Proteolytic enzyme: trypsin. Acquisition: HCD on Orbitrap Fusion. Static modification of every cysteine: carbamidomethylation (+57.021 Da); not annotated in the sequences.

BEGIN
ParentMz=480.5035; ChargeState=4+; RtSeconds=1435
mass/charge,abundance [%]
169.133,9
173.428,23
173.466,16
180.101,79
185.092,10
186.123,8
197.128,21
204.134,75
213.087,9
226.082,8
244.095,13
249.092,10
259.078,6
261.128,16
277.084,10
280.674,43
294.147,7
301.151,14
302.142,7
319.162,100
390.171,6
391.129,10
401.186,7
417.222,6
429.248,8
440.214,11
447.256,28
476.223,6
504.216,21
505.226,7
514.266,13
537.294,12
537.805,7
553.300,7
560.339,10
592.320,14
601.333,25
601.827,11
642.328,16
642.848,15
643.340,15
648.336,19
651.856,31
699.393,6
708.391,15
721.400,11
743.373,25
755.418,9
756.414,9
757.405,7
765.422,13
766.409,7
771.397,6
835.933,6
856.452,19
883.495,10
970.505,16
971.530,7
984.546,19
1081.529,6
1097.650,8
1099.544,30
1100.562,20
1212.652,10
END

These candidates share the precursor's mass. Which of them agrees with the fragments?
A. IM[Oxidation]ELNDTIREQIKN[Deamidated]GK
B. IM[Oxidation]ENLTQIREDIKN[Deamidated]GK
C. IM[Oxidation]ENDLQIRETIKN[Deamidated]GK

Choice B, IM[Oxidation]ENLTQIREDIKN[Deamidated]GK.

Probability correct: 99%
Assignments:
319.162 → y(3)
204.134 → y(2)
280.674 → y(5)(2+)
651.856 → y(11)(2+)
447.256 → y(4)
601.333 → y(10)(2+)
504.216 → b(4)
197.128 → b(2)-CH4SO
261.128 → b(2)
642.848 → y(11)-H2O(2+)
708.391 → y(12)(2+)
643.340 → y(11)-NH3(2+)
301.151 → y(3)-H2O
592.320 → y(10)-H2O(2+)
765.422 → y(13)(2+)
514.266 → IRED internal
244.095 → EN internal
537.294 → y(9)(2+)
440.214 → b(4)-CH4SO
249.092 → M[Oxidation]E-CO internal
391.129 → M[Oxidation]EN internal
277.084 → M[Oxidation]E internal
560.339 → y(5)
756.414 → y(13)-H2O(2+)
226.082 → EN-H2O internal
429.248 → y(4)-H2O
186.123 → y(2)-H2O
553.300 → b(5)-CH4SO
390.171 → b(3)
699.393 → y(12)-H2O(2+)